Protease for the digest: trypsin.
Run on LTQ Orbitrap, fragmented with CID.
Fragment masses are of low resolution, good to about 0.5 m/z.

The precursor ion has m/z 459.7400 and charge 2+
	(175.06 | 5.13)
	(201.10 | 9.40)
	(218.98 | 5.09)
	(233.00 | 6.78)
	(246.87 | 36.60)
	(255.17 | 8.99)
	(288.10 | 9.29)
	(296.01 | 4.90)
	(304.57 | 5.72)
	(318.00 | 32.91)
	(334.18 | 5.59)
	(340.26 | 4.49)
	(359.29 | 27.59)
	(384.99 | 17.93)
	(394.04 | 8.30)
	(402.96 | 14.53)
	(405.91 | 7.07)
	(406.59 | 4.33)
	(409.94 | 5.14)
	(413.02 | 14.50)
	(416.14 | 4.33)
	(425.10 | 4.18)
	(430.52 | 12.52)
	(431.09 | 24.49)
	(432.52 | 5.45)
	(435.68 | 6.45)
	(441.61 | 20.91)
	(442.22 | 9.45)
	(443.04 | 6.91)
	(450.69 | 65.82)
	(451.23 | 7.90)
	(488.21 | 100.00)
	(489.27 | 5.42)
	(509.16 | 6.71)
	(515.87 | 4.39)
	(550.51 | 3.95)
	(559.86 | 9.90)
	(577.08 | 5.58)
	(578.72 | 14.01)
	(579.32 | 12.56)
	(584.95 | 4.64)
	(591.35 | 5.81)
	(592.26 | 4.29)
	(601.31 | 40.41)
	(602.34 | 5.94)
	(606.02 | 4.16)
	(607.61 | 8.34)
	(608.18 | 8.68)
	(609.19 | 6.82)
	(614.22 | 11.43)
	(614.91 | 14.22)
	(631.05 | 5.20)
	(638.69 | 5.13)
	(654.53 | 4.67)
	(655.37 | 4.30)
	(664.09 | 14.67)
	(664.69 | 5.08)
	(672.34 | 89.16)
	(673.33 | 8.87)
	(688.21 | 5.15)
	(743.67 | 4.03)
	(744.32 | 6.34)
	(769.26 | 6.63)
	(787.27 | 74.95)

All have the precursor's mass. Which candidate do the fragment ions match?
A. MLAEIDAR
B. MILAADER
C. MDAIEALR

Answer: C
The b and y ions that match come to 5 for A, 6 for B and 14 for C.

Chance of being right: 99%
Peak labels:
- y4, 488.21
- y6, 672.34
- y7, 787.27
- prec-H2O(2+), 450.69
- y5, 601.31
- b2, 246.87
- b3, 318.00
- y3, 359.29
- b4, 431.09
- b4-H2O, 413.02
- y2, 288.10
- y6 iso1, 673.33
- y7(2+), 394.04
- y7-H2O, 769.26
- b7, 744.32
- y5 iso1, 602.34
- y4 iso1, 489.27
- y1, 175.06
- a2, 218.98